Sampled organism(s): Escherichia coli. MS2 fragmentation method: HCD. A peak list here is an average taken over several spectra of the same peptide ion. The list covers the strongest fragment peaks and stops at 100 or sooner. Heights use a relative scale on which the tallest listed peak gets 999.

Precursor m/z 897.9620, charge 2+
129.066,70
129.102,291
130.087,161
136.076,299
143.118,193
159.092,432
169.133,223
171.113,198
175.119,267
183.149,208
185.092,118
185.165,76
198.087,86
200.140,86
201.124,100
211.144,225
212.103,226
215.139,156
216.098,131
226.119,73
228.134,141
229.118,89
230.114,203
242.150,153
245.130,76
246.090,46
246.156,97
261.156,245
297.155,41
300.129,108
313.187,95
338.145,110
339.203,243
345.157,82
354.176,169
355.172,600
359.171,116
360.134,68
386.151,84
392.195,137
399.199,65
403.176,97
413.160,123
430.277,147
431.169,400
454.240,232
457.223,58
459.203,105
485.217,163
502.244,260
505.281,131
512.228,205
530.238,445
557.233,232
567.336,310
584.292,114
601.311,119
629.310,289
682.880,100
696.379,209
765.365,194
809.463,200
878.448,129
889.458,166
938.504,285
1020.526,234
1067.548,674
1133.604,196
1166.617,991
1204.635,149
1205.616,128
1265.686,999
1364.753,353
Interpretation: AGGGGMVVVEELEHALAR [99%]
Explained intensity: 48%
Cleavages seen: 13 of 17
Species: Escherichia coli
Identified fragments: y11 (1265.686), y10 (1166.617), y9 (1067.548), b7 (530.238), b6 (431.169), y12 (1364.753), y5 (567.336), b8 (629.310), y8 (938.504), y1 (175.119), a7 (502.244), y6 (696.379), b7-H2O (512.228), y7 (809.463), y4 (430.277), b6-H2O (413.160), a8 (601.311), EHA internal (338.145), b5 (300.129), VE-CO internal (201.124), y12²⁺ (682.880), y2 (246.156), a6 (403.176), VE internal (229.118), GGMV internal (345.157), b2 (129.066), VVEE internal (457.223), GGM internal (246.090)